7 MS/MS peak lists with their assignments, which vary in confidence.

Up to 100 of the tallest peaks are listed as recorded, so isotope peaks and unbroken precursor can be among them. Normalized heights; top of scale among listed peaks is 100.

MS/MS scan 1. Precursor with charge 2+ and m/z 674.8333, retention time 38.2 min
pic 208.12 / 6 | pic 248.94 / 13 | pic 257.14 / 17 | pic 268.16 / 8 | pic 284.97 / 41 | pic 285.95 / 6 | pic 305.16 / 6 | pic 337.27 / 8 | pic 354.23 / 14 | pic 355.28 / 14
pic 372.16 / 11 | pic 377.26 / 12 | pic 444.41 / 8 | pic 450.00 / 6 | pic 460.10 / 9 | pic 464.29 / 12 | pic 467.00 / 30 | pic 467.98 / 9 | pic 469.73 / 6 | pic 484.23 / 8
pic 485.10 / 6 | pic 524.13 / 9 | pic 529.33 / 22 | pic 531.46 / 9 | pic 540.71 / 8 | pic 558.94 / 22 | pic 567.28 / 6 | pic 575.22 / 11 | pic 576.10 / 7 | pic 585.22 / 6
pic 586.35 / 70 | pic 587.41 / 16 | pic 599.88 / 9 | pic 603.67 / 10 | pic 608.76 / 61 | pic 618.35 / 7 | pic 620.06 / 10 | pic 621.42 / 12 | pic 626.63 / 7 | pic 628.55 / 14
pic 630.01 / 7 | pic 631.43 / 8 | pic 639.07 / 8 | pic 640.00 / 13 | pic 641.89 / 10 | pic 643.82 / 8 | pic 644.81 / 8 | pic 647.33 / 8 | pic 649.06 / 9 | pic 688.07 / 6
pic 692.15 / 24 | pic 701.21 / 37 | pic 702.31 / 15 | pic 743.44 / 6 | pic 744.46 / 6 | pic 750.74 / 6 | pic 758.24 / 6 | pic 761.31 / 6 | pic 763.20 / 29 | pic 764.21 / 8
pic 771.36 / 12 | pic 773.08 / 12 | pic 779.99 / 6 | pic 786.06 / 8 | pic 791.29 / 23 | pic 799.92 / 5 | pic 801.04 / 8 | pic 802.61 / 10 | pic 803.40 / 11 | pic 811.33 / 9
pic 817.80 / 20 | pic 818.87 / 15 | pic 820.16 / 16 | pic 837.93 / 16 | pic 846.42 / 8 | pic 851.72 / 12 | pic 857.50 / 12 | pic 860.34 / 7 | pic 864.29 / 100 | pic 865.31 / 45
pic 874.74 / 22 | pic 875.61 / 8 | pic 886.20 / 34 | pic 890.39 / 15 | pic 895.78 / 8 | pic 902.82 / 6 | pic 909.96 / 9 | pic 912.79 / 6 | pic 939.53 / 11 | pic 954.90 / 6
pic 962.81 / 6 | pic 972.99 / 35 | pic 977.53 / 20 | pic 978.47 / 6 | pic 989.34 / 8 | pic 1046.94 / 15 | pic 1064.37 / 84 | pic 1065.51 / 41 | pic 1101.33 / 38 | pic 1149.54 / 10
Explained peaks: a2 at 257.14, b2-NH3 at 268.16, b2 at 284.97, b3 at 372.16, y4 at 529.33, y5 at 586.35, y5 isotope at 587.41, y6 at 701.21, y6 isotope at 702.31, b6 at 763.20, b6 isotope at 764.21, b7 at 820.16, y7-H2O at 846.42, y7 at 864.29, y7 isotope at 865.31, y8 at 977.53, y8 isotope at 978.47, y9 at 1064.37, y9 isotope at 1065.51
Proposed peptide: [Carbamidomethyl]-NLSIYDGPEQR (65%) or something else (35%)

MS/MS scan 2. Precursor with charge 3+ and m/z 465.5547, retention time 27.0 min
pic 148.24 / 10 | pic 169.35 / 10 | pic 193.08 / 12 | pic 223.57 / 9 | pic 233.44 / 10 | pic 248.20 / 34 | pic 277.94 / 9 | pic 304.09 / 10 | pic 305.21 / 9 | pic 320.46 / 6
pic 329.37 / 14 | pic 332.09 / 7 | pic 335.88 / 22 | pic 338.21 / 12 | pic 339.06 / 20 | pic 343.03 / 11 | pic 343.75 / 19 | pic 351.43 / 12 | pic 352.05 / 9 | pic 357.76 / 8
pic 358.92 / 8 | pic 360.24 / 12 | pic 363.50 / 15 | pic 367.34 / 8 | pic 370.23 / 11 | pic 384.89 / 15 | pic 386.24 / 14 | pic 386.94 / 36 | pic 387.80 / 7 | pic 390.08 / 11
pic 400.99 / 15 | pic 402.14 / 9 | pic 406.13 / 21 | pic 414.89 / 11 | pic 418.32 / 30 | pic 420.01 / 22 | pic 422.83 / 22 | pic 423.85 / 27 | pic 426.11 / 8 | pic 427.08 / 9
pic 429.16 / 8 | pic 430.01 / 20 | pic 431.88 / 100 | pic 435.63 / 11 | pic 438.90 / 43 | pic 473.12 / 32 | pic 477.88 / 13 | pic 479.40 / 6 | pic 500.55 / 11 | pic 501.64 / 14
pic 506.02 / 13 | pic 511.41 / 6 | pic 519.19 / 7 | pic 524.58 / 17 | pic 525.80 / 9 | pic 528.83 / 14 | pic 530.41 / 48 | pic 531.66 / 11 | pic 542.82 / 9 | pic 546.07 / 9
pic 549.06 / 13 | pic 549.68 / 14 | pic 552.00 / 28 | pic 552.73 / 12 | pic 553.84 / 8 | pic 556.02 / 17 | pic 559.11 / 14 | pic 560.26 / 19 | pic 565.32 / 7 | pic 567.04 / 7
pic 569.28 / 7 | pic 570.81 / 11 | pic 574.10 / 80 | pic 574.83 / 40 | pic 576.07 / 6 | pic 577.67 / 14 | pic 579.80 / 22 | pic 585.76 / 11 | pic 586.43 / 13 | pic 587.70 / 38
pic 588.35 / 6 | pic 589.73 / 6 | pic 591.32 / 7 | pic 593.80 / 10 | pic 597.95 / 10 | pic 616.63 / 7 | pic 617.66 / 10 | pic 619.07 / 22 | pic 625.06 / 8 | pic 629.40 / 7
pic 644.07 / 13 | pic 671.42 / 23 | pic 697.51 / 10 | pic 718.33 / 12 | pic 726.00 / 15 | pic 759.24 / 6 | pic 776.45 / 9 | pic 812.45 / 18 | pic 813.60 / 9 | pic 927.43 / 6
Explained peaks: y2 at 248.20, b2 at 335.88, b5++ at 339.06, y8++ at 473.12, y9++ at 530.41, b9++ at 574.10, y10++ at 587.70, y5 at 619.07, y6 at 718.33
Proposed peptide: [Carbamidomethyl]-YDDPEVQKDTK (70%) or something else (30%)

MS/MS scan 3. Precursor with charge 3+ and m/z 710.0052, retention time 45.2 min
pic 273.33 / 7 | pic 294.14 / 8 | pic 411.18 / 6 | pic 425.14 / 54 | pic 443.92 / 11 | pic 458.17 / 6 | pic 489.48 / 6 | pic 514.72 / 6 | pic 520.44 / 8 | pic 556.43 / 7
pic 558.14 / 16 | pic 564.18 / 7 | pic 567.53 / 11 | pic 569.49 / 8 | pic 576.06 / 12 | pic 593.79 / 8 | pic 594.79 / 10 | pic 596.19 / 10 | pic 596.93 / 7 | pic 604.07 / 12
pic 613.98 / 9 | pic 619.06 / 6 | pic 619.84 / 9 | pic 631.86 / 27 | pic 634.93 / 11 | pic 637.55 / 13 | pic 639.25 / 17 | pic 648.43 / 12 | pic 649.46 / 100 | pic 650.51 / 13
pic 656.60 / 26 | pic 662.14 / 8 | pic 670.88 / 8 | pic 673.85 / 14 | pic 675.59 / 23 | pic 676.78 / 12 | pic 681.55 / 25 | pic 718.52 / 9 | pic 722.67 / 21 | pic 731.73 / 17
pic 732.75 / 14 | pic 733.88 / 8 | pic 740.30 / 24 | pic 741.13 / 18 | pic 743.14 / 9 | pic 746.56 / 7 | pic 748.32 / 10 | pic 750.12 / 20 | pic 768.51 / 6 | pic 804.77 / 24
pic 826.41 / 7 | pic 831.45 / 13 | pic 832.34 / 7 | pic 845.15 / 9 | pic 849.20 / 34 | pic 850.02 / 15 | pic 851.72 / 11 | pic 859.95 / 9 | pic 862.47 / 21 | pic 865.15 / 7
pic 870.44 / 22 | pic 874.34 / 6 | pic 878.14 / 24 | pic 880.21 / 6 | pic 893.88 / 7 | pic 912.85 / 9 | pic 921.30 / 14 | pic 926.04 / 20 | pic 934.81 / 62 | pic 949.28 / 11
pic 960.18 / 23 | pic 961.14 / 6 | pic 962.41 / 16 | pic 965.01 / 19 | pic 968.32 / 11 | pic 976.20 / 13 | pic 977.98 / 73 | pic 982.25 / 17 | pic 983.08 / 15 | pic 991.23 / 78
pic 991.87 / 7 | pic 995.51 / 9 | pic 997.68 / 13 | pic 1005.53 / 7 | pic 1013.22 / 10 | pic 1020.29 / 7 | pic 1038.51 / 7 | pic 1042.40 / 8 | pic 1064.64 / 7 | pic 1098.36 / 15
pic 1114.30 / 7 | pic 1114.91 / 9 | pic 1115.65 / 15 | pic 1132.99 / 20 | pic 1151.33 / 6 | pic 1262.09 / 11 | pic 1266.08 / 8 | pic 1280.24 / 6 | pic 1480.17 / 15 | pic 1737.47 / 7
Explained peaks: b7++ at 425.14, b5-H2O at 619.06, y5 at 649.46, y5 isotope at 650.51, b13++ at 740.30, y13++ at 746.56, y6 at 748.32, b6 at 750.12, b14++ at 804.77, b7 at 849.20, b7 isotope at 850.02, y7 at 862.47, b15++ at 878.14, b16-H2O++ at 926.04, b16++ at 934.81, b8-H2O at 960.18, b8-H2O isotope at 961.14, y8 at 976.20, b8 at 977.98, b17-H2O++ at 982.25, b17++ at 991.23
Proposed peptide: QM[Dioxidation]VDMLVESSNNVEM[Oxidation]ILK (60%) or QMVDM[Dioxidation]LVESSNNVEM[Oxidation]ILK (25%) or something else (15%)

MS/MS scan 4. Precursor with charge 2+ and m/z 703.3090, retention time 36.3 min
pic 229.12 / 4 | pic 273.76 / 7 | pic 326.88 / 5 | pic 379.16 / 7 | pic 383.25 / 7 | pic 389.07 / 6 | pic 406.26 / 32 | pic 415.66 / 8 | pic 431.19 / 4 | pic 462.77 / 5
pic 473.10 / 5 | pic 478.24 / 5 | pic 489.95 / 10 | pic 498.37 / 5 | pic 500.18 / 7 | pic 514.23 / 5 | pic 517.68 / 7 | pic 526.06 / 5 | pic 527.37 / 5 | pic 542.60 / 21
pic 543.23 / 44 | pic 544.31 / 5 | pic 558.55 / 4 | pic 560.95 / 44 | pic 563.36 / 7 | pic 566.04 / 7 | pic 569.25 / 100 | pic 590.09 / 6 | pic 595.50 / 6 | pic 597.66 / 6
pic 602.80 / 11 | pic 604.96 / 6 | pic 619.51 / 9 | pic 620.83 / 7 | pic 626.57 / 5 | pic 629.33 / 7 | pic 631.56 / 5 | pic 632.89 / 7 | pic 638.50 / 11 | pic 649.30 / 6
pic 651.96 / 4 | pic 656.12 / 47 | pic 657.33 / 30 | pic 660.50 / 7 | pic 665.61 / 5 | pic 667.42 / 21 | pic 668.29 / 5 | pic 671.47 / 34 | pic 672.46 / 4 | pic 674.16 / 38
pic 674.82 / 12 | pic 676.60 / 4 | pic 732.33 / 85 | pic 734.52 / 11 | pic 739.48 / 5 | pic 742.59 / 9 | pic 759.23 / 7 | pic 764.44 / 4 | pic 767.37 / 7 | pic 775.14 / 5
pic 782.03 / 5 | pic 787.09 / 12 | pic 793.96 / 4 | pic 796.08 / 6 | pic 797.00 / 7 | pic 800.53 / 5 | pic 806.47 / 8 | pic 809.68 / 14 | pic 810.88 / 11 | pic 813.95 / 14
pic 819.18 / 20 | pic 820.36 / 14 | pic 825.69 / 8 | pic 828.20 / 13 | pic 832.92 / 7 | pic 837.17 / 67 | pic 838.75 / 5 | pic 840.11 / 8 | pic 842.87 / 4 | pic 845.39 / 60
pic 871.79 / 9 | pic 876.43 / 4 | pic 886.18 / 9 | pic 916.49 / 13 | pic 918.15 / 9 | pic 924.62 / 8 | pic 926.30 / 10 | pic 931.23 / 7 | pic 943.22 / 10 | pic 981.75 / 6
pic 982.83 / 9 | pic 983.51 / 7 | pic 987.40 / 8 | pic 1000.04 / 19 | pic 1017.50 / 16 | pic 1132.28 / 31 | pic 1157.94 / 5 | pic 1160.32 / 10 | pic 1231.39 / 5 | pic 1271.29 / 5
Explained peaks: y2-NH3 at 229.12, y3 at 406.26, b4 at 489.95, b5-H2O at 543.23, b5-H2O isotope at 544.31, y4 at 569.25, b6 at 674.16, y5 at 732.33, b7 at 837.17, y6 at 845.39, y7 at 916.49, y8 at 1017.50, y9 at 1132.28, b9 at 1160.32, b10 at 1231.39
Proposed peptide: [Carbamidomethyl]-SEDTALYYC[Carbamidomethyl]AR (55%) or [Carbamidomethyl]-SEDTAIYYC[Carbamidomethyl]AR (30%)

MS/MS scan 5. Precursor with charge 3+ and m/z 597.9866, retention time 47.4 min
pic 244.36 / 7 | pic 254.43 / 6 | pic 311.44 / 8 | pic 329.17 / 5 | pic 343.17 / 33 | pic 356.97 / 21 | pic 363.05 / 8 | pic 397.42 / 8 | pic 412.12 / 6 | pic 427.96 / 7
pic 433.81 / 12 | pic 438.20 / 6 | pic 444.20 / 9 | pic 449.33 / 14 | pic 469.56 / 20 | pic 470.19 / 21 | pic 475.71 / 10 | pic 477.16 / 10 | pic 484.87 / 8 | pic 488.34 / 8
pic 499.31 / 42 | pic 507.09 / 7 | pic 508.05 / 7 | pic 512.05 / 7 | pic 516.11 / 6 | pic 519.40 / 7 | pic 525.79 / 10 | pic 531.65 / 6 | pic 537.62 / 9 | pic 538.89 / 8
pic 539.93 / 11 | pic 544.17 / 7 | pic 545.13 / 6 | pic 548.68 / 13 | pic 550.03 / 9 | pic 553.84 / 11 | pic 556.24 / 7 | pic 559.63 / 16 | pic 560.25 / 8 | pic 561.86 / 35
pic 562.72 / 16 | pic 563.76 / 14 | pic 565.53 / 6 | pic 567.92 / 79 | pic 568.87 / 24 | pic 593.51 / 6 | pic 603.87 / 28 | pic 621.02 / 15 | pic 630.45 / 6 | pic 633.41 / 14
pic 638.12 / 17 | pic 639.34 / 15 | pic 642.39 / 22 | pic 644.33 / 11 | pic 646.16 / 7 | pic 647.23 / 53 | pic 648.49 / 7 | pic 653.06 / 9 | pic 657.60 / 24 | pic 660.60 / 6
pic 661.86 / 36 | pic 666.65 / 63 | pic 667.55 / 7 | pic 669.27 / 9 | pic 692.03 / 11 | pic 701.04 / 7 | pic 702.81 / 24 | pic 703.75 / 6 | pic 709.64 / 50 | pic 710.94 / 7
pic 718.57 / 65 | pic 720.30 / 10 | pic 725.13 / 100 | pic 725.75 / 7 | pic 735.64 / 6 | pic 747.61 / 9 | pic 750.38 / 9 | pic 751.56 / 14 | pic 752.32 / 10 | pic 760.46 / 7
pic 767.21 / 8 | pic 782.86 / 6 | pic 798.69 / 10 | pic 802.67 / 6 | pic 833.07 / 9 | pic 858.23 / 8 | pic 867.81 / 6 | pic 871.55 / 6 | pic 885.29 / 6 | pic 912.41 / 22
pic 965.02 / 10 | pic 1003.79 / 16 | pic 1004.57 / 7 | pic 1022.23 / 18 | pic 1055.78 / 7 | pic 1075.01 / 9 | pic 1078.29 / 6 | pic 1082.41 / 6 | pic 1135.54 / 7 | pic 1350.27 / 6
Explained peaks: y3 at 343.17, b2 at 356.97, y9-H2O++ at 433.81, b3 at 470.19, y5 at 499.31, b9++ at 567.92, b10++ at 603.87, b4 at 633.41, b11++ at 647.23, y13++ at 661.86, b12-H2O++ at 666.65, y14++ at 718.57, b5 at 720.30, b13++ at 725.13, b9 at 1135.54
Proposed peptide: [Carbamidomethyl]-LWIYSTSNLASGVPAR (70%) or something else (30%)

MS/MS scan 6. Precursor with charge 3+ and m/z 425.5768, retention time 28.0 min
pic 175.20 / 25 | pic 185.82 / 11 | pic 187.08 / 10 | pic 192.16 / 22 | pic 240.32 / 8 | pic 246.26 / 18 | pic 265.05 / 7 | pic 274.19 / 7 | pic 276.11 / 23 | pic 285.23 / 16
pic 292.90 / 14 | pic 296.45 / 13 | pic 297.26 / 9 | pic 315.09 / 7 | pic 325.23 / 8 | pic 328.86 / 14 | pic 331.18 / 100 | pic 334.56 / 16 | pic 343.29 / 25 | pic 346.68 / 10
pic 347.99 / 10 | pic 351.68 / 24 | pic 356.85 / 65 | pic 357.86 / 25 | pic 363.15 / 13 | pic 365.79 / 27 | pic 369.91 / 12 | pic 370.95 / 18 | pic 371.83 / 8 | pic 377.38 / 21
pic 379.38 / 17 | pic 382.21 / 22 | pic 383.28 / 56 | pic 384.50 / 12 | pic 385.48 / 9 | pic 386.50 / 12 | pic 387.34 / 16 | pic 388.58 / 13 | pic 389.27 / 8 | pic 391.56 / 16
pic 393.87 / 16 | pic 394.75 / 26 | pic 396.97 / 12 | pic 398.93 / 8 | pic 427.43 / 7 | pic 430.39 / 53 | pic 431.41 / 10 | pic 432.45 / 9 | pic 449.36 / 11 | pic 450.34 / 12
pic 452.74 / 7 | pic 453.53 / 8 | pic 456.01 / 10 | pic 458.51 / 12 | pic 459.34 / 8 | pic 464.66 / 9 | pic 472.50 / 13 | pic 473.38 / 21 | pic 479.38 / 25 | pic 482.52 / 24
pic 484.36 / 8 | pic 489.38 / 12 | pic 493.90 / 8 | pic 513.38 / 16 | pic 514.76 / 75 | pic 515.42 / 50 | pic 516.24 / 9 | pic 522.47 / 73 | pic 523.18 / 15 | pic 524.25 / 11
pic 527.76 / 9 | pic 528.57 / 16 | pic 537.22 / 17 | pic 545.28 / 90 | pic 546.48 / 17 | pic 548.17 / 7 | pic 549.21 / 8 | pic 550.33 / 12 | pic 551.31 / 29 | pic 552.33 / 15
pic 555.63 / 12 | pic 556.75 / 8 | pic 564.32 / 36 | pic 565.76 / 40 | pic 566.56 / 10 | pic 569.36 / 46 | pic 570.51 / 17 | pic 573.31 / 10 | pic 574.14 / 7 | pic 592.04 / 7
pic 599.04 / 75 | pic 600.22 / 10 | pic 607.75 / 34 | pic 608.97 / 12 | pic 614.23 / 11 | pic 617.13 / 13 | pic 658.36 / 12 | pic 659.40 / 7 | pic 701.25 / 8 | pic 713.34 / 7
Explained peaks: y1 at 175.20, y2 at 274.19, y3 at 331.18, b6-H2O++ at 356.85, b6++ at 365.79, y7++ at 393.87, y4 at 430.39, y4 isotope at 431.41, y8++ at 458.51, b4 at 489.38, y9++ at 522.47, y5 at 545.28, y10++ at 565.76, y6 at 658.36
Proposed peptide: [Carbamidomethyl]-SSKEKLDVGVR (85%) or something else (15%)

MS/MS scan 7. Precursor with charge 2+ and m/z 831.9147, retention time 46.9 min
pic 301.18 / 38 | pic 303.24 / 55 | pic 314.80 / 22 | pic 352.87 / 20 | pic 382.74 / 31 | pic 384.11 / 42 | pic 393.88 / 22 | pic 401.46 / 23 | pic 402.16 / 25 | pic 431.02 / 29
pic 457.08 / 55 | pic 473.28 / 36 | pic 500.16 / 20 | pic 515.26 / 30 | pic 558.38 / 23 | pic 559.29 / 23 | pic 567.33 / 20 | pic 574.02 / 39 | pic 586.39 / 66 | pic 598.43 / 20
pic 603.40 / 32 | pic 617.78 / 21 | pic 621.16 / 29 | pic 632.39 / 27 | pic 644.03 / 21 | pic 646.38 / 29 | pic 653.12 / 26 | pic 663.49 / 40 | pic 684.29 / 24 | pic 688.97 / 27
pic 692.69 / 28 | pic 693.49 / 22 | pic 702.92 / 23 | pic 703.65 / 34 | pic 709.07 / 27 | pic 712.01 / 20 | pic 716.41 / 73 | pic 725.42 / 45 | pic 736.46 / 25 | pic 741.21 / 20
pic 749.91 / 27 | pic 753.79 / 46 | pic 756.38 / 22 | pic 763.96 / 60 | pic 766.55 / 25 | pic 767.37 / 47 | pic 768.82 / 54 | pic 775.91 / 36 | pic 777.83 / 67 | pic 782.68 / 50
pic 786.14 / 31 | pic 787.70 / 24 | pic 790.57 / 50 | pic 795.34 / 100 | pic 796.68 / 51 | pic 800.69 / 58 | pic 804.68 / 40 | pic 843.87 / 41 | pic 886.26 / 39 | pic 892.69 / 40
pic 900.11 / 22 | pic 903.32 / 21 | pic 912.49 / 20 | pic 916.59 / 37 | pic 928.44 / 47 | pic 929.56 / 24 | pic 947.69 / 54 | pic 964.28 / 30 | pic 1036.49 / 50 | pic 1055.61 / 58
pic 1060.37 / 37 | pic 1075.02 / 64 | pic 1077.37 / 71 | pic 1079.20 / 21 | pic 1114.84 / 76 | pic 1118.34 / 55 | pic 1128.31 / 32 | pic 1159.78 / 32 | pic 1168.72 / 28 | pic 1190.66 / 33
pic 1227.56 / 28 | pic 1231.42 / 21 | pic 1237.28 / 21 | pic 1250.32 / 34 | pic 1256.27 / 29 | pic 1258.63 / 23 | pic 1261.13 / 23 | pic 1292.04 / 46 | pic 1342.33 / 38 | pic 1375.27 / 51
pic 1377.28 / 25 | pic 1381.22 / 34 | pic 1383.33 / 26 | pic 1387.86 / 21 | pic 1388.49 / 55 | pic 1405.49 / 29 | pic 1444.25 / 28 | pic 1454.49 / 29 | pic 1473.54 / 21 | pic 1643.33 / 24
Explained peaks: nothing assigned
Proposed peptide: unassigned

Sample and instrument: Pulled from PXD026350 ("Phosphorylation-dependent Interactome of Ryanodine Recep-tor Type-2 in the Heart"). The sample comes from Mus musculus. The study maps proteins that bind the cardiac ryanodine receptor RyR2 in mouse ventricles and asks how phosphorylation at serine 2814 changes these interactions. Wild-type ventricular lysates were pulled down with anti-RyR2 antibody, IgG isotype control or beads only. Parallel anti-RyR2 pull-downs were done from wild-type, S2814A (non-phosphorylatable) and S2814D (phosphomimetic) knock-in mice. The sample: material: heart ventricle lysate. The protease here was trypsin. MS2 spectra: CID, acquired on LTQ Orbitrap Discovery. MS2 resolution: low (0.5 m/z tolerance).